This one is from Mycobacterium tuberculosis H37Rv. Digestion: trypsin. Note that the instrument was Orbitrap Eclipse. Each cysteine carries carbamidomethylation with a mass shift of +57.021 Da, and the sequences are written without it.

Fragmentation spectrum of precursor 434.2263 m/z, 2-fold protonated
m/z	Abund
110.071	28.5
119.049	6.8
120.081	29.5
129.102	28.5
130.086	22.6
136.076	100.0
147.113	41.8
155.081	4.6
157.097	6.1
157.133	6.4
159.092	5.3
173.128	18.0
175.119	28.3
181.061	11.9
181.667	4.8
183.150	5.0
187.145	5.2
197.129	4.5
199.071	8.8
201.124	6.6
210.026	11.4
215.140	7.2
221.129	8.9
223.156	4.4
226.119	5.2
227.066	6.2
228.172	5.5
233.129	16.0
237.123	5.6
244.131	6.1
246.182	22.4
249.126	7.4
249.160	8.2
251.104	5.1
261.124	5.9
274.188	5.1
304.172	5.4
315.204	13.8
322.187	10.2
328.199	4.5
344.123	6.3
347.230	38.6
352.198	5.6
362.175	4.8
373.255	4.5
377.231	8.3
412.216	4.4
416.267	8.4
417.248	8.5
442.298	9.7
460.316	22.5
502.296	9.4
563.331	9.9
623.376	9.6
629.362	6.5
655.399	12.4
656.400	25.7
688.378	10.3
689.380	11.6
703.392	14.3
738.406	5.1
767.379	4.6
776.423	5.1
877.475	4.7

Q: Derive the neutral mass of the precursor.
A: It comes to 866.438 Da, via (m/z − 1.00728) × 2.

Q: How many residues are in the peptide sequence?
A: The peptide has 7 residues.

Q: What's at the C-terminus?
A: Lysine, i.e. K.

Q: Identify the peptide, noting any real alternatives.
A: EDYLTVK
Certainty: confident

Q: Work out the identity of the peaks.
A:
136.076	imm. Y
147.113	y1
347.230	y3
129.102	y1-H2O
130.086	y1-NH3
460.316	y4
246.182	y2
442.298	y4-H2O
623.376	y5
227.066	b2-H2O
228.172	y2-H2O
738.406	y6

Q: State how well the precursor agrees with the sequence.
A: Against the calculated m/z of 434.2266, the error is -0.6 ppm.

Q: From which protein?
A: Dephospho-CoA kinase (coaE, P9WPA3), residues 361 to 367.

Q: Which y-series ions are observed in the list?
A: y1, y2, y3, y4, y5 and y6.